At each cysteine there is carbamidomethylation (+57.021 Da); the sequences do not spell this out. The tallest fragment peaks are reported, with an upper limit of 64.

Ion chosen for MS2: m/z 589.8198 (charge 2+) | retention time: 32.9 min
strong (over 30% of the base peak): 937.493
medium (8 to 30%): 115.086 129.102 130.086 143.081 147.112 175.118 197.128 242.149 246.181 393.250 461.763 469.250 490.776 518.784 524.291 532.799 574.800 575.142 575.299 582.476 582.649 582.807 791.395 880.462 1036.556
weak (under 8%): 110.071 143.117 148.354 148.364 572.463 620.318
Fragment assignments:
* 147.112 = y(1) +K
* 246.181 = y(2) +V
* 393.250 = y(3) +F
* 524.291 = y(4) +M
* 880.462 = y(6) +NK(+114.04)
* 937.493 = y(7) +G
* 469.250 = y(7)²⁺
* 1036.556 = y(8) +V
* 518.784 = y(8)²⁺
* 143.081 = b(2) +AA
* 242.149 = b(3) +V
* 129.102 = y(1)-H2O
* 130.086 = y(1)-NH3
* 115.086 = a(2)
* 620.318 = K(+114.04)MFV internal
Candidates:
#1 AAVGNK(+114.04)MFVK	99%
Mods: a diglycine remnant of ubiquitin on K6 | Monoisotopic mass: 1177.6278 Da | Mass error: -2.3 ppm | Explained intensity: 67% | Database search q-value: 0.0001 | Protein: Sarcoplasmic/endoplasmic reticulum calcium ATPase 1 (Atp2a1, Q8R429) | Residues: 506-515 | Species: Mus musculus | Precursor neutral mass: 1177.625 Da | Residues whose order the peaks leave open: N5-K6

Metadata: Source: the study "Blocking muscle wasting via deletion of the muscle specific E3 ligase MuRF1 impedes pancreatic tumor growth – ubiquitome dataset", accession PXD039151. The material is from Mus musculus. Sample details: material: tibialis anterior muscle (pooled); extract: diGly (K-ε-GG) ubiquitin remnant peptide enrichment. Digestion was done with trypsin. Tandem mass spectra were obtained on Orbitrap Fusion Lumos by means of HCD fragmentation.